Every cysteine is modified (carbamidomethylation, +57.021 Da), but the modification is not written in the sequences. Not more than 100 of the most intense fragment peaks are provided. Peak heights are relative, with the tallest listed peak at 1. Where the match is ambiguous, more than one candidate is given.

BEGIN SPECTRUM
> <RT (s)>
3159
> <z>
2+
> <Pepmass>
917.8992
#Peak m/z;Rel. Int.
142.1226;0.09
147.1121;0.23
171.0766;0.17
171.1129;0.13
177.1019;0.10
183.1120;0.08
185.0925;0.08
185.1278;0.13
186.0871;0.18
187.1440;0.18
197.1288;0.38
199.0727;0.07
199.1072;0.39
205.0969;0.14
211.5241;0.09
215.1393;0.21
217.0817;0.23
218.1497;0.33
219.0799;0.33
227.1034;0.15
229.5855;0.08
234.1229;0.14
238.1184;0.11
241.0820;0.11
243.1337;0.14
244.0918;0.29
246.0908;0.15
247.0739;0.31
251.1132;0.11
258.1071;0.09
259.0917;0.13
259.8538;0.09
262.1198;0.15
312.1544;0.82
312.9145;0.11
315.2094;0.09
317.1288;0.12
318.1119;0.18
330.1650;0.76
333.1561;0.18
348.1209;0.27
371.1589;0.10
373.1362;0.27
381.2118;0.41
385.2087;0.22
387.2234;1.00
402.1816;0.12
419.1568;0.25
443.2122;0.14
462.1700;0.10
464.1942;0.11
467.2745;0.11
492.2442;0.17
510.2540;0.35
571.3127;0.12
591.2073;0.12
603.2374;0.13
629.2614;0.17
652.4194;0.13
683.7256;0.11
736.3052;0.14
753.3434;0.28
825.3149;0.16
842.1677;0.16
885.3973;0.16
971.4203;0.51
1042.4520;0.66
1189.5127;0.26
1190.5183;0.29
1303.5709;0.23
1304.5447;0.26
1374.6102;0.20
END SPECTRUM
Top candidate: LTDMANFASMNEEYAK, near certain
Modified residues: none; Precursor error: -4.1 ppm; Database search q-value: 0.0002; Measured neutral mass: 1833.784 Da; Cleavage: one end was not made by the enzyme
Ion assignments:
m/z 312.1544: b3-H2O
m/z 330.1650: b3
m/z 1042.4520: y9
m/z 971.4203: y8
m/z 381.2118: y3
m/z 197.1288: b2-H2O
m/z 510.2540: y4
m/z 219.0799: int(SM)
m/z 218.1497: y2
m/z 247.0739: int(DM)
m/z 1190.5183: y10 isotope
m/z 244.0918: int(NE)
m/z 753.3434: y6
m/z 373.1362: int(NEE)
m/z 348.1209: int(TDM)
m/z 1189.5127: y10
m/z 419.1568: int(TDMA)
m/z 147.1121: y1
m/z 1303.5709: y11
m/z 217.0817: int(TD)
m/z 215.1393: b2
m/z 1374.6102: y12
m/z 187.1440: a2
m/z 318.1119: int(DMA)
m/z 333.1561: int(ANF)
m/z 186.0871: int(AN)
m/z 629.2614: b6-NH3
m/z 492.2442: y4-H2O
m/z 262.1198: int(NF)
m/z 246.0908: int(MN)
m/z 736.3052: y6-NH3
m/z 234.1229: int(NF-CO)
m/z 259.0917: int(EE)
m/z 317.1288: int(MAN)
m/z 464.1942: int(MANF)
m/z 241.0820: int(EE-H2O)
m/z 199.0727: int(TD-H2O)

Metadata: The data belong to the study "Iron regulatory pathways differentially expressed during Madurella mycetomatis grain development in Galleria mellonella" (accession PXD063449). The sample was taken from Madurella mycetomatis. The proteins were cleaved with trypsin. Run on Q Exactive, fragmented with HCD.